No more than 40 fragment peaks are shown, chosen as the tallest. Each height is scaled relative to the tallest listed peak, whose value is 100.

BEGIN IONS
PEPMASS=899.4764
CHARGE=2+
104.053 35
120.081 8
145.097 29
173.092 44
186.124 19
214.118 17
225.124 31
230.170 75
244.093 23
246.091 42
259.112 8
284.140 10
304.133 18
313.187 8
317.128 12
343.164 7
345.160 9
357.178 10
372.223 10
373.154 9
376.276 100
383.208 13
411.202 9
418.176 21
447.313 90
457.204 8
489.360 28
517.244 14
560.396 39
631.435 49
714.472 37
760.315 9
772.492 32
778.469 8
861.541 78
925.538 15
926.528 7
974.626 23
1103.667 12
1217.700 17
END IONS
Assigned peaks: y1 +K[TMT6plex] 376.28, y2 +A 447.31, y3 +I 560.40, y4 +A 631.44, y5 +M[Oxidation] 778.47, y6 +F 925.54, b2 +TA 173.09, b3 +M 304.13, b4 +N 418.18, b5 +V 517.24, y5-CH4SO 714.47, y6-CH4SO 861.54, y7-CH4SO 974.63, y8-CH4SO 1103.67, a2 145.10, int. NV-CO 186.12, int. NV 214.12, int. NE 244.09, int. MN 246.09, int. AMN 317.13, int. VNE 343.16, int. MNV 345.16, int. NEI 357.18, int. NVNE 457.20, imm. M 104.05, imm. F 120.08, tag ion 230.17
Peptide call: TAMNVNEIFM[Oxidation]AIAK[TMT6plex]
Estimated confidence: 99%
Mods: oxidation on M10 and a TMT 6/10/11-plex tag on K14; Theoretical neutral mass: 1796.9368 Da; Intensity explained: 81%; Bond coverage: 10 of 13; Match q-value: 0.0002; Protein match: Ras-related protein Rab-5C (Rab5c, P35278); Residues: 167-180; Species: Mus musculus; Residues whose order the peaks leave open: T1-A2, N6-I8

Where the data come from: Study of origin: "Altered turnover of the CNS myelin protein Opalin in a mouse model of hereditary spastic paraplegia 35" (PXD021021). Species: Mus musculus. Sample conditions: material: brain myelin; mixed conditions: wild type and FA2H knockout at 6, 13 and 17 months. The proteins had been digested by trypsin. The instrument used was LTQ Orbitrap Velos. The software merged each recognised isotope cluster into one peak at charge 1.